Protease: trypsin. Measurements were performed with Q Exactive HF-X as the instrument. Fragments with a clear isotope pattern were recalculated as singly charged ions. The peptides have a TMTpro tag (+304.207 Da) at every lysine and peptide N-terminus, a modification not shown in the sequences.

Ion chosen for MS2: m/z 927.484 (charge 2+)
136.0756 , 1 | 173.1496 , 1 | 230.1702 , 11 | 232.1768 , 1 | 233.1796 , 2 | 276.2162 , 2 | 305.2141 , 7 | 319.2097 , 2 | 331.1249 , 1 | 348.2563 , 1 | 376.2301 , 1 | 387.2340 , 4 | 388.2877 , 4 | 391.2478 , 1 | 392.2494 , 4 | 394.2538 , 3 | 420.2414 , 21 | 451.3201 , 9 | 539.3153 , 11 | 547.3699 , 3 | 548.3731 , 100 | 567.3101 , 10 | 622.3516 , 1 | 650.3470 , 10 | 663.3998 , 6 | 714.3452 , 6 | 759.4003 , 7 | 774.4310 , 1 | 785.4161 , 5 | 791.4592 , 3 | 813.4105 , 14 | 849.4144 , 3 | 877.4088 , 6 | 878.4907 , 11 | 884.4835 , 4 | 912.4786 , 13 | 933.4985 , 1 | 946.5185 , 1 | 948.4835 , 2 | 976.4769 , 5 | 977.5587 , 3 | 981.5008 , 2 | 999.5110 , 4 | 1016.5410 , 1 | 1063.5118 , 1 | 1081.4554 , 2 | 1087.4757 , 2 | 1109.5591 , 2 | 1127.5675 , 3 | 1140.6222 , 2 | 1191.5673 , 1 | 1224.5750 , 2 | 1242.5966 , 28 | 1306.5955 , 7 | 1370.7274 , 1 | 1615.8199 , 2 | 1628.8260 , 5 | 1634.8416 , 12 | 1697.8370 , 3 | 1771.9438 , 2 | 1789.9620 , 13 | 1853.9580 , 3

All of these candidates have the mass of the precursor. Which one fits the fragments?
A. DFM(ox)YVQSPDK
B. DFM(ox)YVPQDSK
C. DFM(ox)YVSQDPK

Answer: C
Matching b and y ions: 11 for A, 9 for B and 15 for C.

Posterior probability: 99%
Annotation: 136.0756 is imm(Y), 305.2141 is intact tag, 331.1249 is int(SQD), 392.2494 is a(1), 420.2414 is b(1), 451.3201 is y(1), 539.3153 is a(2), 548.3731 is y(2), 567.3101 is b(2), 650.3470 is b(3)-CH4SO, 663.3998 is y(3), 714.3452 is b(3), 774.4310 is y(4)-NH3, 791.4592 is y(4), 813.4105 is b(4)-CH4SO, 849.4144 is a(4), 877.4088 is b(4), 878.4907 is y(5), 912.4786 is b(5)-CH4SO, 948.4835 is a(5), 976.4769 is b(5), 977.5587 is y(6), 999.5110 is b(6)-CH4SO, 1063.5118 is b(6), 1127.5675 is b(7)-CH4SO, 1140.6222 is y(7), 1191.5673 is b(7), 1242.5966 is b(8)-CH4SO, 1306.5955 is b(8), 1370.7274 is y(9)-CH4SO, 1853.9580 is precursor